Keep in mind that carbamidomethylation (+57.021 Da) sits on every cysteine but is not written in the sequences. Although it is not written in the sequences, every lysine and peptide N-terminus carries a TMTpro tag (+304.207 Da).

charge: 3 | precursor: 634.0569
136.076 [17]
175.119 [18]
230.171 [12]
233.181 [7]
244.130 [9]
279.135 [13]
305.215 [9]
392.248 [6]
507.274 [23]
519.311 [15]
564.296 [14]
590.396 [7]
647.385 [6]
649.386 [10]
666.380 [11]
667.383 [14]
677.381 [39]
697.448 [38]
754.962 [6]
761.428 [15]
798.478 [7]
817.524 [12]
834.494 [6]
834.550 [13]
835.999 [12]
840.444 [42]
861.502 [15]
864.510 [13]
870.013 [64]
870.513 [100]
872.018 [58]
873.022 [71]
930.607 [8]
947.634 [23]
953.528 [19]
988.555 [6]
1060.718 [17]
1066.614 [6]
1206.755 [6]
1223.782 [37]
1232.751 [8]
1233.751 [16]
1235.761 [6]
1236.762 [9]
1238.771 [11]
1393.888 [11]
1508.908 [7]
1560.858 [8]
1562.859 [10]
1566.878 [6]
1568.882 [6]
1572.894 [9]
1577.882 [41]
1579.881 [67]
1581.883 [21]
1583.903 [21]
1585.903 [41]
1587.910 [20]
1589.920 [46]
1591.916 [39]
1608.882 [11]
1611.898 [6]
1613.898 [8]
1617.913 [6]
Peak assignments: y1 (175.119) | y4 (834.550) | y5 (947.634) | y6 (1060.718) | y7 (1223.782) | y9 (1393.888) | y9^2 (697.448) | y10 (1508.908) | y10^2 (754.962) | b1 (392.248) | b2 (507.274) | b3 (564.296) | b4 (677.381) | b5 (840.444) | b6 (953.528) | b7 (1066.614) | y2-NH3 (590.396) | y4-NH3 (817.524) | y5-NH3 (930.607) | y7-NH3 (1206.755) | a4 (649.386) | imm(Y) (136.076) | intact tag (305.215)
Potential peptides: {"SDGIYIINLKR": "99%"}
Formula: C74[13C]14H148N18[15N]4O23
Calculated monoisotopic mass: 1899.1439 Da
Source protein: Small ribosomal subunit protein uS2 (Rpsa, P14206)
Protein positions: 43-53
Organism: Mus musculus
Residues whose order the peaks leave open: N8-K10

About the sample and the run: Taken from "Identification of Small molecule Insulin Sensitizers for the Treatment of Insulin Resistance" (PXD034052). Sample source (organism): Mus musculus. Sample details: multiplex: pooled TMTpro-16plex channels of mixed experimental conditions. The proteins had been digested by trypsin. Tandem mass spectra were obtained on Orbitrap Eclipse by means of HCD fragmentation.